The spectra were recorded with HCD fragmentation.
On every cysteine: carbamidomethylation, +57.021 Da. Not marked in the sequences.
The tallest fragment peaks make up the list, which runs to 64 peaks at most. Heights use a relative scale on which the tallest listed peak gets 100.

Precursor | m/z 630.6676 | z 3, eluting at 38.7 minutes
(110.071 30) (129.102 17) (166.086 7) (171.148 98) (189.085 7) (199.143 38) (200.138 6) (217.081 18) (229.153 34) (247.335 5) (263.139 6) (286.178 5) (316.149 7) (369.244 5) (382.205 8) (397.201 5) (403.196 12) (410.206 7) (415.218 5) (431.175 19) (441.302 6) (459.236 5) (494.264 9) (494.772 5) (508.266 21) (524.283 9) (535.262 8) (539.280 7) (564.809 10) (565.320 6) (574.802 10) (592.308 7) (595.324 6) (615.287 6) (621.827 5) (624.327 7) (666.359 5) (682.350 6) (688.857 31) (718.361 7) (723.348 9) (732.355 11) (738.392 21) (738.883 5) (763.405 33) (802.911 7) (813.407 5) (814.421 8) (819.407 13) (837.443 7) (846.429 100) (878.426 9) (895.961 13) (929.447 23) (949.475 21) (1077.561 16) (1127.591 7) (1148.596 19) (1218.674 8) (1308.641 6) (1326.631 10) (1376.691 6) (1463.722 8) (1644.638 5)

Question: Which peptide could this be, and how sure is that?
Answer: VVSEVDIAKADPAAASHPL
Estimated confidence: 99%

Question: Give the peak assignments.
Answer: 110.071 -> imm(H), 171.148 -> a2, 189.085 -> int. SE-CO, 199.143 -> b2, 200.138 -> int. AK, 217.081 -> int. SE, 229.153 -> y2, 286.178 -> b3, 316.149 -> int. VSE, 382.205 -> y8++, 397.201 -> b4-H2O, 415.218 -> b4, 431.175 -> int. SEVD, 524.283 -> y5, 535.262 -> int. PAAASH, 539.280 -> y11++, 574.802 -> y12++, 595.324 -> y6, 666.359 -> y7, 688.857 -> y14++, 738.392 -> y15++, 763.405 -> y8, 802.911 -> y16++, 846.429 -> y17++, 878.426 -> y9, 895.961 -> y18++, 949.475 -> y10, 1077.561 -> y11, 1127.591 -> b11, 1148.596 -> y12, 1376.691 -> y14

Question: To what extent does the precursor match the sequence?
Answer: Error in ppm: -4.5 (calculated m/z 630.6704).

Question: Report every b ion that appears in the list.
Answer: b2, b3, b4 and b11.